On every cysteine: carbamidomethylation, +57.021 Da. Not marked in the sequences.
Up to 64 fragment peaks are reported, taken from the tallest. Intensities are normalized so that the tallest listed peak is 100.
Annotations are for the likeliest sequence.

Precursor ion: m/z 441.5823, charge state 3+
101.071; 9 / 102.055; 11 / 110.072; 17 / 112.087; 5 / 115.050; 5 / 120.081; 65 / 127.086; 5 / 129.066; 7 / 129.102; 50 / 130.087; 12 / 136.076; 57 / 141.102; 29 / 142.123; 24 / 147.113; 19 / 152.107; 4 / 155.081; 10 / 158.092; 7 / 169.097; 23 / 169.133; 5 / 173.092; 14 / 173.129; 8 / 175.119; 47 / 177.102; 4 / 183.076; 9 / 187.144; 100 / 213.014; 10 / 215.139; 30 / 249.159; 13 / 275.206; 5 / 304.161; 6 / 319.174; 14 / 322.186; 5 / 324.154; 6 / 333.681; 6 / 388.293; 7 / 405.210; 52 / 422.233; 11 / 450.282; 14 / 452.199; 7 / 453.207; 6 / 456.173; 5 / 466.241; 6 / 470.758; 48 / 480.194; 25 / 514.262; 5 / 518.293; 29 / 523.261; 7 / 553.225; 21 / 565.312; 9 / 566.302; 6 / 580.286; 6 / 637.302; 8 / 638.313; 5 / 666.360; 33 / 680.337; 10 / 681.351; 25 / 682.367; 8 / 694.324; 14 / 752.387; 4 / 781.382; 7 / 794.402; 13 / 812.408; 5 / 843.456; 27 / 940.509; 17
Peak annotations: imm. E 102.055, y1-H2O 129.102, y1-NH3 130.087, y1 147.113, a2 187.144, b2 215.139, y2 275.206, internal-PPE 324.154, y3 388.293, y7++ 422.233, internal-PEND 456.173, y8++ 470.758, internal-PPEND 553.225, y7 843.456, y8 940.509
Top candidate: ITPAPPENDIKK
Est. probability: 0.99
Close rivals: n/a
Monoisotopic mass: 1321.7242 Da
Mass error: +0.7 ppm
Matched intensity: 34%
Bond coverage: 6 of 11
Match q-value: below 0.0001
Source protein: Poly [ADP-ribose] polymerase (DPMN_097140, A0A9D4R635)
Protein positions: 395-406
Organism: Dreissena polymorpha
Neutral mass: 1321.725 Da
Residues the ladder does not order: I1-T2, P3-A4, P6-D9

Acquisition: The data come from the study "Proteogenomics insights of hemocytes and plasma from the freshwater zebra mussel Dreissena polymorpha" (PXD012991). The sample was sourced from Dreissena polymorpha. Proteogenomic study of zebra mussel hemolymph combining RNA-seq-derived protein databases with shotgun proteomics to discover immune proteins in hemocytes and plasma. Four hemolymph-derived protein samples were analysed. Enzyme: trypsin. Which instrument? Q Exactive.